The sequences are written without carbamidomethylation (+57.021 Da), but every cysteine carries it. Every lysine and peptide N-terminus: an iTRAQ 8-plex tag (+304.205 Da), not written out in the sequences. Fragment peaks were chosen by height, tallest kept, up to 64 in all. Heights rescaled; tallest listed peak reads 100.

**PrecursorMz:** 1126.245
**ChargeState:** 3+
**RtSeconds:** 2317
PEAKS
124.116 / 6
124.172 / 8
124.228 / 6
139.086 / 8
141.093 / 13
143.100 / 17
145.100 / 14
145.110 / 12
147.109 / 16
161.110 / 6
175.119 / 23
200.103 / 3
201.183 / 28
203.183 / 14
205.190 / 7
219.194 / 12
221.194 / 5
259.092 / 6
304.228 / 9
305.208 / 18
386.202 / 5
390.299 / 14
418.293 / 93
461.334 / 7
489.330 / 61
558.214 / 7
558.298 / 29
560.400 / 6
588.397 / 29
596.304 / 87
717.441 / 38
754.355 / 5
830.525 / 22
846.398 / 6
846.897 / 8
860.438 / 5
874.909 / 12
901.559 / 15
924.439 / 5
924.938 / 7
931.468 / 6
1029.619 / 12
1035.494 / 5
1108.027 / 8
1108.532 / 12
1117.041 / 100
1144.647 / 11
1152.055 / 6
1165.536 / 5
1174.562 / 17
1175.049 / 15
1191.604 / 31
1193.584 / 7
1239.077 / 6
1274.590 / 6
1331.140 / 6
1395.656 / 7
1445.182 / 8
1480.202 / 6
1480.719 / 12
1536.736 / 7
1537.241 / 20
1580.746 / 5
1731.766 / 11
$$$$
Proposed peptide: LAVELAQN(+0.98)GASAVVGPSGGSDGWAYRPSAQR
Assignment confidence: 98%
Modified residues: deamidation on N8
Calculated mass: 3375.7114 Da
Species: Microcystis aeruginosa
Neutral mass: 3375.713 Da
Residues the ladder does not order: G9-V13, P16-S17, G18-D21, G22-R26, P27-Q30
Assigned peaks: {"y1": 175.119, "AQ internal": 200.103, "a1": 390.299, "b1": 418.293, "a2": 461.334, "b2": 489.330, "y5": 558.298, "a3": 560.400, "b3": 588.397, "y10++": 596.304, "b4": 717.441, "y14++": 754.355, "b5": 830.525, "y16++": 846.398, "y16++ iso1": 846.897, "y7-NH3": 860.438, "y17++": 874.909, "b6": 901.559, "y18++": 924.439, "y18++ iso1": 924.938, "y8-NH3": 931.468, "b7": 1029.619, "y23-H2O++": 1108.027, "y23-NH3++": 1108.532, "y23++": 1117.041, "b8": 1144.647, "y24-H2O++": 1165.536, "y24++": 1174.562, "y10": 1191.604, "y30++": 1480.202, "y17-NH3": 1731.766}

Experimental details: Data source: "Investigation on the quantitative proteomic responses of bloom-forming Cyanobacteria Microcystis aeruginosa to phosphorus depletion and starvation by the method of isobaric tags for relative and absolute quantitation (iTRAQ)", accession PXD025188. Sample from Microcystis aeruginosa. Experimental condition: strain: FACHB-905; material: cells; medium: BG-11 with varied phosphorus; time: 7 days; mixed conditions: phosphorus 5.4 mg/L (2 replicates), 0.054 mg/L (3 replicates), 0 mg/L (3 replicates); fraction: SCX fraction 8. For digestion, trypsin was used. Setup: Q Exactive HF, HCD.